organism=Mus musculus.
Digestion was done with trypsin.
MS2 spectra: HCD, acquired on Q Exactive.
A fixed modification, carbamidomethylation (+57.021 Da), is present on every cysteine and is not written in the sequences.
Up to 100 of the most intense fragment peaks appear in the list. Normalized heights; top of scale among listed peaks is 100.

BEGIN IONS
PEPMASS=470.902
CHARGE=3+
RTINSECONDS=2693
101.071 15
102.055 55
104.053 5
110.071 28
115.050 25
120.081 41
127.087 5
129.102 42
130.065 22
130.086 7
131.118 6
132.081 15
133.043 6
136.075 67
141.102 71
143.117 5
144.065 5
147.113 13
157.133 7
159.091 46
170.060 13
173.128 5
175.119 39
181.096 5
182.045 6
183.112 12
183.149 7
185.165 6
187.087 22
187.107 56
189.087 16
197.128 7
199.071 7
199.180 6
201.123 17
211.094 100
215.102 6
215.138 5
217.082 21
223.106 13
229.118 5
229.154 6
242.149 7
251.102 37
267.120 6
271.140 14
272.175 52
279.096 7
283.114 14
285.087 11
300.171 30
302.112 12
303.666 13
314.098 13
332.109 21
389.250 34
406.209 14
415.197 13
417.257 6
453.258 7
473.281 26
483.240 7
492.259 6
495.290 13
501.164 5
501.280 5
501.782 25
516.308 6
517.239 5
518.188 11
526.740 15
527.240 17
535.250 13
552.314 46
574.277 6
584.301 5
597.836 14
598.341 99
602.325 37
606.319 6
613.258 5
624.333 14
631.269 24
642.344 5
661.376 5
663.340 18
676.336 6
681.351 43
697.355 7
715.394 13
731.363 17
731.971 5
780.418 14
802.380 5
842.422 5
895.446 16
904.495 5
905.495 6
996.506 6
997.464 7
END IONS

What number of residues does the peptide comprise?
It has 10 residues.

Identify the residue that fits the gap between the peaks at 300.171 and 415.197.
The spacing comes out at 115.026. That corresponds to aspartate (D), residue mass 115.027.

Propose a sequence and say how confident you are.
LWDTDVEYK[GG]K, very strong, 99%

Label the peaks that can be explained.
147.113 y1 | 389.250 y2 | 552.314 y3 | 681.351 y4 | 780.418 y5 | 895.446 y6 | 996.506 y7 | 300.171 b2 | 415.197 b3 | 631.269 b5 | 129.102 y1-H2O | 130.086 y1-NH3 | 663.340 y4-H2O | 613.258 b5-H2O | 272.175 a2 | 314.098 int DTD-H2O | 332.109 int DTD | 517.239 int EYK[GG]-H2O | 518.188 int WDTD | 535.250 int EYK[GG] | 102.055 immonium E | 136.075 immonium Y | 159.091 immonium W

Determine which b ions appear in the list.
b2, b3 and b5.

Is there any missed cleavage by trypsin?
No site was missed.